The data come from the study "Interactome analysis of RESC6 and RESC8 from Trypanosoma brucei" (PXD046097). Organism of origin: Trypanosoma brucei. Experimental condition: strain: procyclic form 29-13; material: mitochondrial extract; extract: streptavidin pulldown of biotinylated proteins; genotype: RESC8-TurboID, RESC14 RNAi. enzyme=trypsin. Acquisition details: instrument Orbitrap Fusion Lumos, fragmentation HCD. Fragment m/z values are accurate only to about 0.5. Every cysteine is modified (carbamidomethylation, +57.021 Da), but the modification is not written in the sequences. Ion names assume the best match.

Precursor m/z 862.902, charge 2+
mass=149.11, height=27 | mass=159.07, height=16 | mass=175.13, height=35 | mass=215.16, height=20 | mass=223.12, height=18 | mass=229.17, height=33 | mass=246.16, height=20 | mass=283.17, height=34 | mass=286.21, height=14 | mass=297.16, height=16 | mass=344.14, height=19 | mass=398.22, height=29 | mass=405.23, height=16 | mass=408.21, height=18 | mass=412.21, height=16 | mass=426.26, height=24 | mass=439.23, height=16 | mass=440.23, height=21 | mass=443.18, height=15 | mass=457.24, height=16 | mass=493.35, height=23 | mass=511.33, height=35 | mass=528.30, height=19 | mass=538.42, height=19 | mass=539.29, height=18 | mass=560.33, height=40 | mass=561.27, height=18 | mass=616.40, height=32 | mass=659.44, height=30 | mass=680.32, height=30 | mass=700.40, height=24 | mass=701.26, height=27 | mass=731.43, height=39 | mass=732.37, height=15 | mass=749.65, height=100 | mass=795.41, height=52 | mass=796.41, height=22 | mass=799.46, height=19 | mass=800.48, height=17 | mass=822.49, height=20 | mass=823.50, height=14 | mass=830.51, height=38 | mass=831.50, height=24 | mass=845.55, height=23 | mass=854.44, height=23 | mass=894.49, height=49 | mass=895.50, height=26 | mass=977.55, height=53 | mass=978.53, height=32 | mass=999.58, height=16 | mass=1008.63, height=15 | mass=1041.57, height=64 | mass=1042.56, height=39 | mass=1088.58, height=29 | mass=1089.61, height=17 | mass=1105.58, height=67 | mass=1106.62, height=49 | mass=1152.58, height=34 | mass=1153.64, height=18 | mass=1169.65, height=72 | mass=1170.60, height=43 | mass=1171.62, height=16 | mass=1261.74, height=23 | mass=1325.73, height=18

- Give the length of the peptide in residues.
  The peptide has 15 residues.

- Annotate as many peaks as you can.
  {"175.13": "y1+", "405.23": "y3+", "680.32": "y5+", "795.41": "y6+", "894.49": "y7+", "1041.57": "y8+", "1169.65": "y9+", "1325.73": "y11+", "229.17": "b2+", "286.21": "b3+", "457.24": "b5+", "831.50": "b8+", "1152.58": "y9-NH3+", "439.23": "b5-H2O+", "440.23": "b5-NH3+", "538.42": "b6-H2O+", "528.30": "a6+", "796.41": "y6+ iso1", "895.50": "y7+ iso1", "1042.56": "y8+ iso1", "1153.64": "y9-NH3+ iso1", "1170.60": "y9+ iso1"}

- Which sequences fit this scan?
  LDGNGVQFVDM(ox)QTER
Confidence: very high

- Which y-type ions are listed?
  y1, y3, y5, y6, y7, y8, y9 and y11.

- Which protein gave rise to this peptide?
  Uncharacterized protein (Tb11.47.0024, Q387C7), residues 717 to 731.